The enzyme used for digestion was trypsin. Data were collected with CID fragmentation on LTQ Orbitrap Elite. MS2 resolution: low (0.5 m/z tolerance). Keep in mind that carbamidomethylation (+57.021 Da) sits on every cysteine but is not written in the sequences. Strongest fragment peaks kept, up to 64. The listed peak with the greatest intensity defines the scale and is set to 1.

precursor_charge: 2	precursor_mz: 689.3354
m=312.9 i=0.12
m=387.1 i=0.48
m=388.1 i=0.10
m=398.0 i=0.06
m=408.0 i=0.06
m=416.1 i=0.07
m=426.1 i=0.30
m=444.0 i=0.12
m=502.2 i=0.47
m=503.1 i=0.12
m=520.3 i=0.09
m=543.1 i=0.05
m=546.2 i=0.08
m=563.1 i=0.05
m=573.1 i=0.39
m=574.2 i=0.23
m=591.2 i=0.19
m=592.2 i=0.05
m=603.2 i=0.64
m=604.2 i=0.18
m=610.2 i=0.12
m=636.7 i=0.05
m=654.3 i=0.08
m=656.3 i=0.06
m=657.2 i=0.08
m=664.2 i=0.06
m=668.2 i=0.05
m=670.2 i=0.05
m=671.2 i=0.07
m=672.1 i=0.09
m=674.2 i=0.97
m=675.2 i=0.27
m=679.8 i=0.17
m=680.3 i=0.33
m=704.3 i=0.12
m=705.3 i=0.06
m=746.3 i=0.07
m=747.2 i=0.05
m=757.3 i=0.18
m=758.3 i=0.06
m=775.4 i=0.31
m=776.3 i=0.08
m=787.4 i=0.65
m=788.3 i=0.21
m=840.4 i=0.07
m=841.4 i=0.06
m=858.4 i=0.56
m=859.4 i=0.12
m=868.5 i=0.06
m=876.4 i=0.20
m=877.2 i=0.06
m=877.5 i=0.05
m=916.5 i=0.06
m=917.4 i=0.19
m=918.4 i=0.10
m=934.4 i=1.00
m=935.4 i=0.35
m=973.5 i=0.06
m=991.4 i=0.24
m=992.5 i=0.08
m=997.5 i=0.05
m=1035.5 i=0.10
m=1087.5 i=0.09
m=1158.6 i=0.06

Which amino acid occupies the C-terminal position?
Arginine, written R.

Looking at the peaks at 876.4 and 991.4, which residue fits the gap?
Observed 115.0, residue mass 115.0, matched to aspartate (D).

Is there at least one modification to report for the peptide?
None to report.

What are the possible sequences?
1) SADGLFLATDPDR (99%)

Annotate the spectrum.
934.4 y8
674.2 y6
787.4 y7
603.2 y5
858.4 b9-H2O
387.1 y3
502.2 y4
573.1 b6-H2O
935.4 y8 13C
680.3 parent-H2O^2
775.4 b8
426.1 b5-H2O
675.2 y6 13C
991.4 b10
788.3 y7 13C
876.4 b9
917.4 y8-NH3
591.2 b6
604.2 y5 13C
757.3 b8-H2O
610.2 y11^2
444.0 b5
503.1 y4 13C
859.4 b9-H2O 13C
312.9 b4-H2O
704.3 b7
918.4 y8-NH3 13C
388.1 y3 13C
1087.5 y10-NH3
657.2 y6-NH3
776.3 b8 13C
992.5 b10 13C
416.1 a5
705.3 b7 13C
656.3 y6-H2O
973.5 b10-H2O
877.2 b9 13C
916.5 y8-H2O
592.2 b6 13C

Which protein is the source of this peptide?
DNA topoisomerase 1 (topA, A0A7Y2R2Q6, Rhizobium laguerreae), residues 71 to 83; number of other genes with the same peptide: 1.